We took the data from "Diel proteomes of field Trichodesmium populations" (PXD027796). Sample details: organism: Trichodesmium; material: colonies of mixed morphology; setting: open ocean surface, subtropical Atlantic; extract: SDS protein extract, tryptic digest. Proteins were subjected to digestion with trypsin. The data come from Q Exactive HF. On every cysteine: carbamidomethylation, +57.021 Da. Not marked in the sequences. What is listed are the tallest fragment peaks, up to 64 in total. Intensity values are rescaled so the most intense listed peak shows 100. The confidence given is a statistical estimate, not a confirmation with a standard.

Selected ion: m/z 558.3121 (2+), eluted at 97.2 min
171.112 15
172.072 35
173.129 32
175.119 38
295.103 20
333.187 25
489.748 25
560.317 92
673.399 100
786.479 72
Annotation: 175.119 -> y1; 333.187 -> y3; 560.317 -> y5; 673.399 -> y6; 786.479 -> y7; 172.072 -> b2
Peptide: NGGTIINIASR (99%)
Calculated mass: 1114.6095 Da
Precursor error: +0.2 ppm
Matched intensity: 80%
Backbone bonds with an ion: 6 of 10
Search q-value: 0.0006
Measured neutral mass: 1114.610 Da
Order not fixed by the main ion series: N1-G2, G3-T4, N7-I8, A9-S10